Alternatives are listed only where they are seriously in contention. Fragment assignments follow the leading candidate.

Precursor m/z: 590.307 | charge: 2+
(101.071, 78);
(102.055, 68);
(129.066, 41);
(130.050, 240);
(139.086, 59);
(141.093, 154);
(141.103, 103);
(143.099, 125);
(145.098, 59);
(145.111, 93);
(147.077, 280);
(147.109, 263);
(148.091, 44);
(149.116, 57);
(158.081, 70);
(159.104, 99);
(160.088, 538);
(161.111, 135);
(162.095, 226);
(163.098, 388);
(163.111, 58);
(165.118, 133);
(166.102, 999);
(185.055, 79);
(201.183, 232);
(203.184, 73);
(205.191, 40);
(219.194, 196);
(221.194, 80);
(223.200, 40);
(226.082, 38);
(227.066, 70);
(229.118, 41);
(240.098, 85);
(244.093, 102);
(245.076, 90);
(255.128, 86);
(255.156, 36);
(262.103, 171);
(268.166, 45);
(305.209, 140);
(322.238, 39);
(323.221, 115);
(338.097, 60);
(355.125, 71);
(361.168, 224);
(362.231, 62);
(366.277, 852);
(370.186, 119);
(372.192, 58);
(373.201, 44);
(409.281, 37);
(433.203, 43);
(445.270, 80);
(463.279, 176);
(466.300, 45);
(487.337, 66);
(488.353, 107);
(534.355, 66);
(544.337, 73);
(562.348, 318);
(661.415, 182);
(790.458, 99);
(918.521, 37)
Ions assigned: 147.077 y1, 262.103 y2, 362.231 b1, 463.279 b2, 562.348 b3, 661.415 b4, 790.458 b5, 918.521 b6, 129.066 y1-H2O, 130.050 y1-NH3, 244.093 y2-H2O, 245.076 y2-NH3, 445.270 b2-H2O, 544.337 b3-H2O, 534.355 a3, 101.071 immonium Q, 102.055 immonium E, 305.209 whole tag
Sequence: (itraq8)-GTVVEQDQ
Est. probability: 0.90
Runners-up: n/a
Formula: C42[13C]7H82N13[15N]O19; Theoretical neutral mass: 1178.6086 Da; Share of listed intensity explained: 26%; Bond coverage: 7 of 7; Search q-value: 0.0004; Measured neutral mass: 1178.599 Da; Order not fixed by the main ion series: none

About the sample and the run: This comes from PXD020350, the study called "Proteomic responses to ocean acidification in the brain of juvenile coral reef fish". This one is from Acanthochromis polyacanthus. Conditions of this sample: material: whole brain; time: juvenile, 5 weeks old; extract: protein, tryptic peptides, SCX fractionated; mixed channels: control and elevated CO2 (short-term, long-term, inter-generational) for sensitive and tolerant parental phenotypes. The enzyme used for digestion was trypsin. For these measurements the instrument was Q Exactive HF.